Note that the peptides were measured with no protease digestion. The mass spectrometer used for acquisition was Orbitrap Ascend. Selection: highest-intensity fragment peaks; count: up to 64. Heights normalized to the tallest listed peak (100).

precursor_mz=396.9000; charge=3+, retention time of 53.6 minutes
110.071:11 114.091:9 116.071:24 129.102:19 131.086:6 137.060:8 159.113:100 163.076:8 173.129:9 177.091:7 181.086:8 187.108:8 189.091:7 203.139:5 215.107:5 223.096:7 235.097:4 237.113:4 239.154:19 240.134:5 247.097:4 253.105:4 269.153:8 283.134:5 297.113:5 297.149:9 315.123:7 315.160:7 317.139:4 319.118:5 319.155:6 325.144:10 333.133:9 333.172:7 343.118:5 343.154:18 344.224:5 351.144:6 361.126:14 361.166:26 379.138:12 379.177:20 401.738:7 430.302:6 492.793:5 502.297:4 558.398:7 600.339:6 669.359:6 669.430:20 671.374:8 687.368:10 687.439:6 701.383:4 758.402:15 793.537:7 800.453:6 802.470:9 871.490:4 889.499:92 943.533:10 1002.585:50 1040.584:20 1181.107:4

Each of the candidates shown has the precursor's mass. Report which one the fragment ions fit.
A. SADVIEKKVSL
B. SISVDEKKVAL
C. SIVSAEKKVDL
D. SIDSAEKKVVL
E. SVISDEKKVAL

The answer is E. Matches (b and y ions) = 1 for A, 7 for B, 3 for C, 0 for D and 10 for E.

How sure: 99%
Marked peaks: 114.091 y1-H2O+, 159.113 a2+, 187.108 b2+, 203.139 y2+, 344.224 y6++, 401.738 y7++, 430.302 y4+, 492.793 y9-H2O++, 558.398 y5+, 669.430 y6-H2O+, 687.439 y6+, 802.470 y7+, 871.490 y8-H2O+, 889.499 y8+, 1002.585 y9+